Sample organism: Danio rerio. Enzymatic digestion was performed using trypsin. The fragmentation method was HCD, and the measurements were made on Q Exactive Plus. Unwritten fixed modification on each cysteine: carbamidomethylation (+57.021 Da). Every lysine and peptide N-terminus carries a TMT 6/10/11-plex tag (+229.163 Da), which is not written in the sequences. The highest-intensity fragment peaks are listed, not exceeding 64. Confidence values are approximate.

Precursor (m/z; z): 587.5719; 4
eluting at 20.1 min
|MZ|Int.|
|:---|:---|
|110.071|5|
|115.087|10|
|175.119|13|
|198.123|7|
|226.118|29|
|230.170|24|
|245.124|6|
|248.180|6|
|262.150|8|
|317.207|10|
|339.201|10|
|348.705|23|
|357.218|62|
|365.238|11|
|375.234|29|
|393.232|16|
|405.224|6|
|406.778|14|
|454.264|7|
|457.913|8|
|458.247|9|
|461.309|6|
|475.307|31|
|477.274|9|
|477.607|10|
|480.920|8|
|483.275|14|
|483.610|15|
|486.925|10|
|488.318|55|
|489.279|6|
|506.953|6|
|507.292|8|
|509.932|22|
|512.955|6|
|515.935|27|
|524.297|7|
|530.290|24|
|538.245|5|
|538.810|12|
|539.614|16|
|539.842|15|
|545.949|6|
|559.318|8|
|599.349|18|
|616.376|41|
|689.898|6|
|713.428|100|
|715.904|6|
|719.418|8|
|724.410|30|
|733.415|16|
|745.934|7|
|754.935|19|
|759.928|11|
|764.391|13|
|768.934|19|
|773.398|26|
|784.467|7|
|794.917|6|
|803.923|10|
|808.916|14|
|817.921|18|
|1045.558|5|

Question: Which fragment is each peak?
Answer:
175.12  y1 +R
262.15  y2 +S
375.23  y3 +L
488.32  y4 +L
616.38  y5 +Q
713.43  y6 +P
357.22  y6²⁺
784.47  y7 +A
1045.56  y10 +SSS
524.30  b4²⁺
817.92  b11²⁺
245.12  y2-NH3
599.35  y5-NH3
348.71  y6-NH3²⁺
406.78  b3-H3PO4²⁺
475.31  b4-H3PO4²⁺
689.90  b9-H3PO4²⁺
733.42  b10-H3PO4²⁺
773.40  b10-H2O²⁺
768.93  b11-H3PO4²⁺
808.92  b11-H2O²⁺
198.12  internal PQ-CO
226.12  internal PQ
339.20  internal PQL
110.07  Imm-H
230.17  intact tag

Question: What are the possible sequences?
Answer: RKS(+79.97)HPSASSSAPQLLSR - 0.99

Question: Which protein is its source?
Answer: 7SK snRNA methylphosphate capping enzyme-like (mepceb, A0ACD6B6H6), residues 265 to 281.

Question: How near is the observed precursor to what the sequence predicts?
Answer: With a calculated m/z of 587.5716, the error comes to +0.4 ppm.

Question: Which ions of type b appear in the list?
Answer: b4 and b11.